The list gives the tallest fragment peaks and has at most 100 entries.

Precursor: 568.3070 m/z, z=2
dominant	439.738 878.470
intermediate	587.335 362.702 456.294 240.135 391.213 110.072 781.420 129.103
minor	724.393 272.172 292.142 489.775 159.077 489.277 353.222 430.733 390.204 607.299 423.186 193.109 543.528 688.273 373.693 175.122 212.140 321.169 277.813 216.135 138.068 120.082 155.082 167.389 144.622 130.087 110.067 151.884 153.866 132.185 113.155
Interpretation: ASVPGHMALPR 0.99
Elemental formula: C49H82N16O13S | Theoretical neutral mass: 1134.5968 Da | Explained intensity: 86% | Source protein: Fos-related antigen 2 (FOSL2, P15408) | Protein positions: 89-99 | Order taken from the database: A1-S2, A8-L9
Ions assigned: 110.072 imm(H), 155.082 int. PG, 159.077 b2, 175.122 y1, 240.135 b3-H2O, 272.172 y2, 292.142 int. PGH, 362.702 y6²⁺, 391.213 y7²⁺, 423.186 int. PGHM, 439.738 y8²⁺, 456.294 y4, 489.277 y9²⁺, 489.775 y9²⁺ iso1, 587.335 y5, 724.393 y6, 781.420 y7, 878.470 y8

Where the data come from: Sampled organism(s): Homo sapiens. Method used for fragmentation: HCD.